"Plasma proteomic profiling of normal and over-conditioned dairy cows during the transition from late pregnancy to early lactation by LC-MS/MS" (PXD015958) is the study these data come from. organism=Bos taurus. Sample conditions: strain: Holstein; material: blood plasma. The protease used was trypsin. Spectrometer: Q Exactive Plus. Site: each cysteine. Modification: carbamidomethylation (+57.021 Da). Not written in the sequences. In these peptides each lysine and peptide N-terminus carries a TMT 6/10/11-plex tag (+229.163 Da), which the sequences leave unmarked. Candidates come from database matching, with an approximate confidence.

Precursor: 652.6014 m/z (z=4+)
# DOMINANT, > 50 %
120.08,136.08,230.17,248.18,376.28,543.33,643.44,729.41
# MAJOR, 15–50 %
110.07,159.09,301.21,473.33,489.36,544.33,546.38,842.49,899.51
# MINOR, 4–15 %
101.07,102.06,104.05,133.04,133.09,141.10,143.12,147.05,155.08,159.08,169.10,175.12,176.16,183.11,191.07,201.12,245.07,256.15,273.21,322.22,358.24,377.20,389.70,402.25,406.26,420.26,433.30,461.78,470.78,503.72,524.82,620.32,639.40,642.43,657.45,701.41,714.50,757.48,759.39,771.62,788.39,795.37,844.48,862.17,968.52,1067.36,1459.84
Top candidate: ALEWLGSIDTGGNSGYNPGLK
How sure: very high
Modifications: only the fixed ones
Mass error: +0.7 ppm
Bonds covered: 10 of 20
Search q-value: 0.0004
Protein: Ig heavy chain variable region (A0A6B9SCC1)
Residues: 44-64
Taxon: Bos taurus
Peak assignments:
102.06 immonium E
136.08 immonium Y
159.09 immonium W
230.17 whole tag
273.21 a1
301.21 b1
322.22 y4++
376.28 y1
489.36 y2
543.33 b3
546.38 y3
643.44 y4
701.41 a4
729.41 b4
757.48 y5
842.49 b5
899.51 b6
968.52 b7-H2O